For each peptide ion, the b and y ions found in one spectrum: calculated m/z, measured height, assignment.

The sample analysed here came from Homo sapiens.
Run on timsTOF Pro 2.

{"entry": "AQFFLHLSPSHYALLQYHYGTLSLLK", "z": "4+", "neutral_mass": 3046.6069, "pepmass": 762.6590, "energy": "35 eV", "peak_mz": [597.830, 774.943, 714.857, 516.298, 806.917, 1096.081, 718.401, 1435.794, 1194.652, 661.859, 494.240, 1128.584, 1031.588, 944.499, 960.523, 750.375, 373.281, 564.795, 894.529, 521.279, 633.325, 810.461, 573.397, 674.445, 1152.623, 1052.565, 347.171, 607.324, 731.466, 1041.552, 460.313], "abundance": [100, 86, 81, 74, 68, 65, 61, 61, 53, 51, 50, 49, 46, 43, 39, 36, 35, 35, 35, 34, 34, 34, 32, 32, 32, 31, 30, 30, 27, 16, 14], "label": ["y10++", "y13++", "b12++", "y9++", "b14++", "y19++", "y12++", "y12", "y10", "y11++", "b4", "b10", "y9", "b8", "y16++", "b13++", "y3", "b10++", "y8", "b9++", "b11++", "y14++", "y5", "y6", "y20++", "y18++", "b3", "b5", "y7", "b9", "y4"]}

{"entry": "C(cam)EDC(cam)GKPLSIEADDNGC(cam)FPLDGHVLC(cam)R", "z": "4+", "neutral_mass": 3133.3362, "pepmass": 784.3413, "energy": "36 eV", "peak_mz": [750.255, 480.699, 645.279, 741.382, 684.361, 533.777, 405.107, 1160.507, 960.391, 1193.052, 961.372, 607.311, 715.837, 987.925, 1066.546, 565.138, 580.757, 1047.423, 547.302, 622.160, 772.858], "abundance": [100, 95, 75, 64, 61, 58, 52, 50, 43, 36, 35, 34, 34, 15, 15, 14, 14, 14, 12, 12, 12], "label": ["b6", "b8++", "b11++", "y6", "y5", "y9++", "b3", "b10", "b8", "y21++", "b17++", "y10++", "y12++", "y17++", "y9", "b4", "b10++", "b9", "y4", "b5", "y13++"]}

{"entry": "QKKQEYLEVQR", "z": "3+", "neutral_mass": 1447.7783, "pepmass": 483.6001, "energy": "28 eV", "peak_mz": [644.373, 531.289, 402.246, 385.256, 321.682], "abundance": [100, 68, 57, 46, 35], "label": ["y5", "y4", "y3", "b3", "b5++"]}

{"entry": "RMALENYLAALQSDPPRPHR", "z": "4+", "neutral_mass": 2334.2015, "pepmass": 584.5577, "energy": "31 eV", "peak_mz": [380.222, 601.313, 878.419, 715.356, 531.774, 472.270, 672.860, 759.437, 1133.577], "abundance": [100, 99, 45, 33, 30, 29, 29, 16, 12], "label": ["y6++", "b5", "b7", "b6", "b9++", "b4", "y12++", "y6", "b10"]}

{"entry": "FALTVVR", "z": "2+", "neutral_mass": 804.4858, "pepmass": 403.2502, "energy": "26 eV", "peak_mz": [474.303, 587.388, 658.425, 373.256, 274.187], "abundance": [100, 86, 83, 35, 31], "label": ["y4", "y5", "y6", "y3", "y2"]}

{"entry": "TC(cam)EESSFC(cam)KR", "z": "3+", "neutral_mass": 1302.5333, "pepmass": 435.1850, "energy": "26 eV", "peak_mz": [392.692, 463.245, 601.750, 349.176, 303.214, 784.377, 913.420, 697.345, 521.735, 610.313, 520.171, 457.213, 262.086, 1042.462], "abundance": [100, 90, 81, 54, 53, 51, 51, 47, 39, 34, 32, 25, 24, 19], "label": ["y6++", "y3", "y9++", "y5++", "y2", "y6", "y7", "y5", "y8++", "y4", "b4", "y7++", "b2", "y8"]}

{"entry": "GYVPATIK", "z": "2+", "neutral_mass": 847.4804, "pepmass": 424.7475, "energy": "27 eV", "peak_mz": [221.092, 432.282, 628.403, 529.334, 361.245], "abundance": [100, 76, 42, 38, 18], "label": ["b2", "y4", "y6", "y5", "y3"]}

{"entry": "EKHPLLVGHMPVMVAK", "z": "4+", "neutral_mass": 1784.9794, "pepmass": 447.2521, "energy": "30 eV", "peak_mz": [395.204, 644.380, 874.515, 448.259, 669.871, 571.811, 317.218, 547.327, 718.425], "abundance": [100, 92, 55, 43, 43, 38, 28, 15, 14], "label": ["b3", "y6", "b8", "y4", "b12++", "b10++", "y3", "y5", "b6"]}

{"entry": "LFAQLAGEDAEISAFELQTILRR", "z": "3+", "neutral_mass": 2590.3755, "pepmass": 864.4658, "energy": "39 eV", "peak_mz": [573.340, 1130.600, 1066.571, 667.383, 1010.029, 788.446, 974.510, 823.965, 881.478, 701.398, 332.197, 261.160, 1239.653, 946.000, 460.255, 1016.505, 723.925, 644.377, 899.578, 1166.119], "abundance": [100, 95, 90, 88, 80, 70, 69, 53, 53, 49, 47, 45, 45, 44, 38, 34, 27, 26, 25, 22], "label": ["b5", "y20++", "y19++", "y11++", "y18++", "y13++", "y17++", "y14++", "y15++", "b7", "b3", "b2", "y22++", "y16++", "b4", "b10", "y12++", "b6", "y7", "y21++"]}

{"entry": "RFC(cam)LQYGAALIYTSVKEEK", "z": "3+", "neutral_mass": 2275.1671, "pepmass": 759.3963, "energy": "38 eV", "peak_mz": [498.740, 533.293, 434.710, 996.472, 360.200, 605.340, 1293.677, 1180.593, 492.256, 983.504, 463.221, 405.198, 1096.589, 353.179, 590.800, 548.798, 464.207, 534.258, 1209.672, 632.361, 820.441, 719.393, 577.292, 1067.509, 705.350, 276.155], "abundance": [100, 79, 66, 61, 59, 59, 58, 54, 51, 50, 50, 43, 39, 38, 32, 30, 27, 27, 27, 26, 26, 19, 17, 16, 14, 8], "label": ["b8++", "y4", "b6++", "b8", "y6++", "y10++", "b11", "b10", "y8++", "y8", "b7++", "y3", "y9", "b5++", "b10++", "y9++", "b3", "b9++", "y10", "y5", "y7", "y6", "b4", "b9", "b5", "y2"]}

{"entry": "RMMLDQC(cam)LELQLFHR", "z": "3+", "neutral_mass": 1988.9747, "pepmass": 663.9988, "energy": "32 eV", "peak_mz": [459.246, 572.330, 468.198, 407.240, 608.319, 647.300, 700.389, 709.833, 312.178, 1048.474, 775.359, 388.183, 286.669, 942.516, 524.740, 1055.600, 935.390, 1290.600, 1215.630, 766.375, 813.473, 532.273, 589.262, 419.189, 528.303, 1418.659, 471.761, 1177.516], "abundance": [100, 94, 68, 68, 61, 52, 47, 41, 39, 39, 38, 35, 32, 29, 28, 26, 25, 21, 19, 17, 17, 15, 15, 14, 8, 7, 7, 7], "label": ["y3", "y4", "b7++", "y6++", "y9++", "b5", "y5", "b11++", "y2", "b8", "b6", "b6++", "y4++", "y7", "b8++", "y8", "b7", "b10", "y9", "b12++", "y6", "b4", "b9++", "b3", "y8++", "b11", "y7++", "b9"]}

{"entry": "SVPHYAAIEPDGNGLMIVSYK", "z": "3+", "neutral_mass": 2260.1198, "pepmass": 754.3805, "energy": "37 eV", "peak_mz": [740.401, 976.483, 397.208, 421.219, 839.429, 1024.550, 910.507, 496.277, 1081.571, 1038.017, 1293.651, 533.272, 609.361, 704.828, 1180.563, 647.329, 1521.733, 726.357, 284.160, 363.682, 1065.536, 853.485, 920.961, 310.176, 839.441, 968.484, 1196.598, 584.283], "abundance": [100, 91, 80, 80, 62, 61, 57, 48, 47, 43, 42, 41, 36, 35, 33, 30, 26, 25, 24, 23, 23, 19, 19, 15, 15, 14, 11, 10], "label": ["y6", "b19++", "y3", "b4", "y16++", "y9", "y8", "y4", "y10", "y19++", "y12", "b10++", "y5", "b14++", "b11", "y12++", "b15", "b7", "b3", "b7++", "b10", "y7", "y17++", "y2", "b8", "b9", "y11", "b5"]}

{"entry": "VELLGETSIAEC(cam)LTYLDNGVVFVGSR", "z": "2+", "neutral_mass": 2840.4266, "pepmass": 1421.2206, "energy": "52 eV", "peak_mz": [1142.594, 1049.537, 934.510, 342.202, 1162.621, 641.350, 319.172, 664.378, 742.398, 942.514, 565.309], "abundance": [100, 95, 88, 72, 60, 57, 42, 34, 32, 32, 15], "label": ["b11", "y10", "y9", "b3", "y11", "b6", "y3", "y6", "b7", "b9", "y5"]}

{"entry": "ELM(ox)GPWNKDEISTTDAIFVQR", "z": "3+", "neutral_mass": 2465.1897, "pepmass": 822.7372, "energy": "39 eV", "peak_mz": [549.314, 662.398, 1137.590, 733.436, 608.769, 759.351, 844.366, 1039.021, 544.244, 949.510, 544.247, 402.246, 1087.488, 811.923, 1494.743, 848.462, 303.178, 867.388, 1050.558, 972.461, 665.311, 730.323, 902.907, 447.191, 390.169, 1329.614, 243.134, 1112.539, 1216.530, 1416.646], "abundance": [100, 78, 45, 40, 40, 38, 38, 35, 32, 30, 26, 24, 24, 22, 22, 21, 21, 20, 18, 17, 15, 15, 14, 10, 10, 7, 6, 5, 5, 5], "label": ["y4", "y5", "y10", "y6", "b10++", "b13++", "b7", "y18++", "b5", "y8", "b9++", "y3", "b9", "y14++", "y13", "y7", "y2", "b15++", "y9", "b8", "b11++", "b6", "b16++", "b4", "b3", "b11", "b2", "y19++", "b10", "b12"]}